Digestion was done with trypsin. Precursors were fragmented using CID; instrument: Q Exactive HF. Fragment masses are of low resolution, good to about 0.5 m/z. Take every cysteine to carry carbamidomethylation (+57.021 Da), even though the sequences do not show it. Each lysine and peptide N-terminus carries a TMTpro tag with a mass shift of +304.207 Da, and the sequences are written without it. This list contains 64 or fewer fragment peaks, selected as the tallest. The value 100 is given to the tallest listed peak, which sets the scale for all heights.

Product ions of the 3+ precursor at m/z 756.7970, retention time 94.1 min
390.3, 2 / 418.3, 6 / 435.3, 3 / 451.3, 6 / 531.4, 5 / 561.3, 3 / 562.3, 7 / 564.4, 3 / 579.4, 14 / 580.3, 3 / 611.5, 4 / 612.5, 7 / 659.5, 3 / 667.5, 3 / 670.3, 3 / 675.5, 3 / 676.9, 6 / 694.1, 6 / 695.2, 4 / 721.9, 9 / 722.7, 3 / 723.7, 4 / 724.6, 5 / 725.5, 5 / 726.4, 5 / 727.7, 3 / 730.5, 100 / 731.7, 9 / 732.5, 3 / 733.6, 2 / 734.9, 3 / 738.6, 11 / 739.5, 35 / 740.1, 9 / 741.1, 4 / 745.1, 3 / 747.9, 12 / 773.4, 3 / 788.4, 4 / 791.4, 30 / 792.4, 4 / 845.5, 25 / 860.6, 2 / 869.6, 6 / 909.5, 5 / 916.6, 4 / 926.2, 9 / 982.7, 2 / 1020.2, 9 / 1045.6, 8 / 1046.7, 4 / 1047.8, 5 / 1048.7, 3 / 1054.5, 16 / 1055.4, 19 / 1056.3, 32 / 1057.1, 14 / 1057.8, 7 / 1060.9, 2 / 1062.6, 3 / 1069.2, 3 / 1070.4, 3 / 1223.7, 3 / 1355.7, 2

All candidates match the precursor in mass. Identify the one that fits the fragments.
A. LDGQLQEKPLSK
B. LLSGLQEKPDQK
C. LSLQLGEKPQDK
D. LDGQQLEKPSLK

Choice B (LLSGLQEKPDQK).

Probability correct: 0.99
Peak assignments:
* 451.3 = y1
* 579.4 = y2
* 791.4 = y4
* 1223.7 = y5
* 676.9 = y6 2+
* 869.6 = y10 2+
* 926.2 = y11 2+
* 418.3 = b1
* 531.4 = b2
* 675.5 = b4
* 916.6 = b6
* 1045.6 = b7
* 739.5 = b8 2+
* 845.5 = b10 2+
* 909.5 = b11 2+
* 561.3 = y2-H2O
* 562.3 = y2-NH3
* 773.4 = y4-H2O
* 730.5 = b8-H2O 2+
* 390.3 = a1
* 580.3 = y2 isotope
* 792.4 = y4 isotope
* 1046.7 = b7 isotope